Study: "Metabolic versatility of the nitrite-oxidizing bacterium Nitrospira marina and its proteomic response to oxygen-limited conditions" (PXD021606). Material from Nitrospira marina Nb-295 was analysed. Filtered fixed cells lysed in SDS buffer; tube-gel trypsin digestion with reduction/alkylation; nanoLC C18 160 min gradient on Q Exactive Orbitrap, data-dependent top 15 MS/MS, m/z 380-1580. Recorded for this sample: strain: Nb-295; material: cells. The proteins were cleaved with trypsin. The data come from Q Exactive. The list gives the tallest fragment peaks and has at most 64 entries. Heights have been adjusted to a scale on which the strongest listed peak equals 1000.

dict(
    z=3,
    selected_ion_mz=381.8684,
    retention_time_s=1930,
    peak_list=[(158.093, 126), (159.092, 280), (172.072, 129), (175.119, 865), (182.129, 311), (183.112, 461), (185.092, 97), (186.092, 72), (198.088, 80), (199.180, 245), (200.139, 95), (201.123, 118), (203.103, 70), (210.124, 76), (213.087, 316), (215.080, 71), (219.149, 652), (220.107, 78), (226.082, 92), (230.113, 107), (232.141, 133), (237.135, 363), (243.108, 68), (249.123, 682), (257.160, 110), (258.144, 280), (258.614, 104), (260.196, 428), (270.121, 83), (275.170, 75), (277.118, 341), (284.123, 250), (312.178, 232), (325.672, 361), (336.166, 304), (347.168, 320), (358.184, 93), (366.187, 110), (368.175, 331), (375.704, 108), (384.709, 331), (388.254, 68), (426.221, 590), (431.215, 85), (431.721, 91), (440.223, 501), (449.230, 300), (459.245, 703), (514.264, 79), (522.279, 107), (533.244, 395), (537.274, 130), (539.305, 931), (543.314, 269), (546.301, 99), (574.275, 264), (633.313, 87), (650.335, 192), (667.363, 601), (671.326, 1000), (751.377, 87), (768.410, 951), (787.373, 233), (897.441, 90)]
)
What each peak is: 175.119 [y1], 232.141 [y2], 426.221 [y3], 539.305 [y4], 667.363 [y5], 768.410 [y6], 384.709 [y6 2+], 449.230 [y7 2+], 158.093 [y1-NH3], 522.279 [y4-NH3], 650.335 [y5-NH3], 325.672 [y5-NH3 2+], 751.377 [y6-NH3], 375.704 [y6-H2O 2+], 440.223 [y7-H2O 2+], 219.149 [a2], 230.113 [int. TQ], 249.123 [int. FE-CO], 277.118 [int. FE], 537.274 [int. TQIH(cam)]
Rank 1: VFETQIH(cam)GR (90%)
Modified residues: carbamidomethylation on H7
Calculated mass: 1142.5833 Da
Bond coverage: 7 of 8